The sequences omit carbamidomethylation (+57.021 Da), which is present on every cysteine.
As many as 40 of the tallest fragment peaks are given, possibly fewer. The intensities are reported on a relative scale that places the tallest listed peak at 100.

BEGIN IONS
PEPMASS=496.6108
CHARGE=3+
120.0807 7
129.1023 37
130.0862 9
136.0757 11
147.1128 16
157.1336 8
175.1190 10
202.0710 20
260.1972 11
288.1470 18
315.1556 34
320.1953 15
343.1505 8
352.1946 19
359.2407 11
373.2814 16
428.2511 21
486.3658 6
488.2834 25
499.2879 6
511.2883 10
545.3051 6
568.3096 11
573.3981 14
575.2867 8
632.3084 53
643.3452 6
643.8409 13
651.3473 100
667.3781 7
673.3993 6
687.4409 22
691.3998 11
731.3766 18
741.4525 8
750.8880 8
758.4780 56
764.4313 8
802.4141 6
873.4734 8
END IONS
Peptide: TVNIN[Deamidated]WEGSLILK (prob. 70%); else TVNINWEGSLILK at M+1 (prob. 20%)
Precursor neutral mass: 1486.811 Da
Ion assignments for the leading candidate: 129.1023 y_1-18, 130.0862 y_1-17, 147.1128 y_1, 260.1972 y_2, 373.2814 y_3, 428.2511 b_4, 486.3658 y_4, 573.3981 y_5, 741.4525 y_7-18

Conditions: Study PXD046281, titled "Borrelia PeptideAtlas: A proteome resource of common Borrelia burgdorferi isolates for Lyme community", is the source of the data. This one is from Borreliella burgdorferi. Experimental condition: run type: fraction series; strain: B31-5A4; extract: total proteome, high pH reversed-phase fractionation; fraction: fraction 1.